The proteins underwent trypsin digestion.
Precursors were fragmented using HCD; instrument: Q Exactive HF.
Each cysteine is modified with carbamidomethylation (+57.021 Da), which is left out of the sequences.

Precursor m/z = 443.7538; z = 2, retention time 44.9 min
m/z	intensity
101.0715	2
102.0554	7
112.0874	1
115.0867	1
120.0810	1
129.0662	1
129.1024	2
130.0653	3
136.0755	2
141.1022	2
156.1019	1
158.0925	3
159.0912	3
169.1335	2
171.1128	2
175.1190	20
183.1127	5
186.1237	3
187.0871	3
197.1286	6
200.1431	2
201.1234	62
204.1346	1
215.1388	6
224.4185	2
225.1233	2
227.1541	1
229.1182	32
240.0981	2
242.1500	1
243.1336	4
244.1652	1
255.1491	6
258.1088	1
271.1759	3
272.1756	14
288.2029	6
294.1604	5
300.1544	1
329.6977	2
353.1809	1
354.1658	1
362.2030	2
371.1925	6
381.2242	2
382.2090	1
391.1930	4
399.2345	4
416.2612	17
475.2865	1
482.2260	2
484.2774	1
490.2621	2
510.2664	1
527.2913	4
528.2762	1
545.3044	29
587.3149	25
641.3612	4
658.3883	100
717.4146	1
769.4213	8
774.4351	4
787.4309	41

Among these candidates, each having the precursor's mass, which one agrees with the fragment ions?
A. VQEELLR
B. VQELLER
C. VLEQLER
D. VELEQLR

Answer: D

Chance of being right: 99%
Labelled peaks: 175.1190 y1 +R; 288.2029 y2 +L; 416.2612 y3 +Q; 545.3044 y4 +E; 658.3883 y5 +L; 329.6977 y5++; 787.4309 y6 +E; 229.1182 b2 +VE; 158.0925 y1-NH3; 271.1759 y2-NH3; 399.2345 y3-NH3; 527.2913 y4-H2O; 528.2762 y4-NH3; 641.3612 y5-NH3; 769.4213 y6-H2O; 201.1234 a2; 215.1388 internal-EL-CO; 225.1233 internal-EL-H2O; 240.0981 internal-EQ-H2O; 242.1500 internal-QL; 243.1336 internal-EL; 258.1088 internal-EQ; 353.1809 internal-LEQ-H2O; 371.1925 internal-LEQ; 484.2774 internal-LEQL; 101.0715 imm. Q; 102.0554 imm. E; 112.0874 imm. R-NH3